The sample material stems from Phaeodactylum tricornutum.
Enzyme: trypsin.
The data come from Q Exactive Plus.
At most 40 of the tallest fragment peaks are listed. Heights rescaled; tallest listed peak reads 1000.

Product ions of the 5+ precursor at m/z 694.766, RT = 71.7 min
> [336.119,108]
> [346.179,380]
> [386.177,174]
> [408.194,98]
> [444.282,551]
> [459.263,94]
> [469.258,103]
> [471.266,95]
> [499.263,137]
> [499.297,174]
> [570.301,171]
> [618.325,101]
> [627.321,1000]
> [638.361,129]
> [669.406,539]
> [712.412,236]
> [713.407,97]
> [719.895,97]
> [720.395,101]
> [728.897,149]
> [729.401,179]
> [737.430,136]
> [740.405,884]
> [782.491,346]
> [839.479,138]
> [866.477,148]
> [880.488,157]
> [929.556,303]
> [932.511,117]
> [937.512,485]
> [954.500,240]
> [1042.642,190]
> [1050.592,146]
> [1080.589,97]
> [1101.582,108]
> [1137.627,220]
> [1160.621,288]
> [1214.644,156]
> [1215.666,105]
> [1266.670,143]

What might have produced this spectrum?
RDNIAGLVDFLKNPTTYDGLESIAEVH[Carbamidomethyl]PSIK - 0.90

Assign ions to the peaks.
| m/z | ion |
|---|---|
| 444.282 | y4 |
| 638.361 | y5 |
| 737.430 | y6 |
| 866.477 | y7 |
| 937.512 | y8 |
| 469.258 | y8 2+ |
| 1050.592 | y9 |
| 1137.627 | y10 |
| 1266.670 | y11 |
| 386.177 | b3 |
| 499.263 | b4 |
| 570.301 | b5 |
| 627.321 | b6 |
| 740.405 | b7 |
| 839.479 | b8 |
| 954.500 | b9 |
| 1101.582 | b10 |
| 1214.644 | b11 |
| 728.897 | b13 2+ |
| 720.395 | y6-NH3 |
| 719.895 | b13-H2O 2+ |
| 471.266 | a4 |
| 712.412 | a7 |
| 336.119 | internal YDG |
| 729.401 | b13 2+ 13C |

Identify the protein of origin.
Photosystem II extrinsic protein V (psbV, A0T0C6), residues 92 to 122.

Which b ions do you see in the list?
b3, b4, b5, b6, b7, b8, b9, b10, b11 and b13.